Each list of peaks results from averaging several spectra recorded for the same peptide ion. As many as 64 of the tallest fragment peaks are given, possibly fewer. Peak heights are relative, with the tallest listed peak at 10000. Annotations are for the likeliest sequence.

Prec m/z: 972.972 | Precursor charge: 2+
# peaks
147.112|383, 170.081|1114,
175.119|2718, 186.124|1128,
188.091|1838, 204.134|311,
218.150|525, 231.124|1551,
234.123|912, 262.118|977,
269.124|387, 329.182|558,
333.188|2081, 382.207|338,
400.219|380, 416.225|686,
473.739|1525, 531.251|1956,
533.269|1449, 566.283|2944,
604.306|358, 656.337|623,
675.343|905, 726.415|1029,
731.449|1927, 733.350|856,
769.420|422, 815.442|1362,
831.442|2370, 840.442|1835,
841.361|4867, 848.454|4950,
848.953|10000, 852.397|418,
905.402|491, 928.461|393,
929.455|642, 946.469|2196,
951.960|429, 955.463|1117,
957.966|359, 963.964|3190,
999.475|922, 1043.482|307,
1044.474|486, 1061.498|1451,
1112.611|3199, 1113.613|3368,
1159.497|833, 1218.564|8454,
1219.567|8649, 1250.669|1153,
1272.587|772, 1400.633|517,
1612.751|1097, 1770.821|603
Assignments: y1 175.119; b4 329.182; y3 333.188; b5-H2O 382.207; b5 400.219; y9++ 473.739; y10++ 531.251; y5 533.269; y6 604.306; b7 656.337; y7 675.343; b15-H2O++ 733.350; b8 769.420; y8 831.442; y16++ 852.397; y9-H2O 928.461; y9 946.469; precursor-H2O++ 963.964; b10 999.475; y10-H2O 1043.482; y10-NH3 1044.474; y10 1061.498; y11-NH3 1159.497; y12-NH3 1272.587; y13-NH3 1400.633; b16 1612.751; b18 1770.821
Proposed peptide: GAISAQQLDDDRAAAESAR
Confidence: almost certain
Modified residues: none | Chemical formula: C77H129N27O32 | Explained intensity: 31% | Bond coverage: 13 of 18 | Residues the ladder does not order: G1-I3, A15-E16, S17-A18

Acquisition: organism=Escherichia coli. Precursors were fragmented using HCD.